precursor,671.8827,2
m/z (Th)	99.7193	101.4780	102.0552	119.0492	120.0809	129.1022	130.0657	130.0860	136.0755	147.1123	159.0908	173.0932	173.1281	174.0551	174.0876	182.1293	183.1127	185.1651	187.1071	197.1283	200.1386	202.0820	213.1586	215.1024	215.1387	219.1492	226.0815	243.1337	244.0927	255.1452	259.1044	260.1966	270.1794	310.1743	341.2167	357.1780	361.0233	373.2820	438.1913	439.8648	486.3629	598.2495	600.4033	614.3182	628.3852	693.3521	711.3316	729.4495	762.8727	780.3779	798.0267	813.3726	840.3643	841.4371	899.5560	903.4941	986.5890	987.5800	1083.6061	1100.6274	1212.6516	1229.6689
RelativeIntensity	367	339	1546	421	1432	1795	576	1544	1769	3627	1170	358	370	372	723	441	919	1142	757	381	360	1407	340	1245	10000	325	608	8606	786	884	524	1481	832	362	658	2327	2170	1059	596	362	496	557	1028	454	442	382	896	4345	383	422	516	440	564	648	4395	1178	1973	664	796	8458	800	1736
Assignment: IENSGIENILIK
Certainty: high, 99%
Other possibilities: n/a
Theoretical neutral mass: 1341.7504 Da | Error: +0.3 ppm | Matched intensity: 71% | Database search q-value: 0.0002 | Organism: Flavobacterium johnsoniae | Observed mass: 1341.751 Da | Order not shown by the fragments: G5-I6
Fragment ions: 215.1387 [a2], 243.1337 [b2], 1100.6274 [y10], 899.5560 [y8], 729.4495 [y6], 147.1123 [y1], 357.1780 [b3], 986.5890 [y9], 129.1022 [y1-18], 1229.6689 [y11], 102.0552 [imm(E)], 130.0860 [y1-17], 260.1966 [y2], 202.0820 [int(NS)], 373.2820 [y3], 600.4033 [y5], 1212.6516 [y11-17], 1083.6061 [y10-17], 244.0927 [int(EN)], 174.0876 [int(NS-28)], 341.2167 [int(NIL)], 226.0815 [int(EN-18)], 840.3643 [b8-17], 259.1044 [int(NSG)], 486.3629 [y4], 614.3182 [b6]

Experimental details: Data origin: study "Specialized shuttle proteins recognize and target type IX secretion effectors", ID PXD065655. The sample originates from Flavobacterium johnsoniae. Sample details: strain: CJ1827 (streptomycin-resistant derivative of ATCC 17061); material: cell lysate; medium: Casitone Yeast Extract (CYE); extract: anti-GFP co-immunoprecipitation after DSSO cross-linking. The digesting enzyme was trypsin. Spectra were acquired on Q Exactive Plus. The software merged each recognised isotope cluster into one peak at charge 1.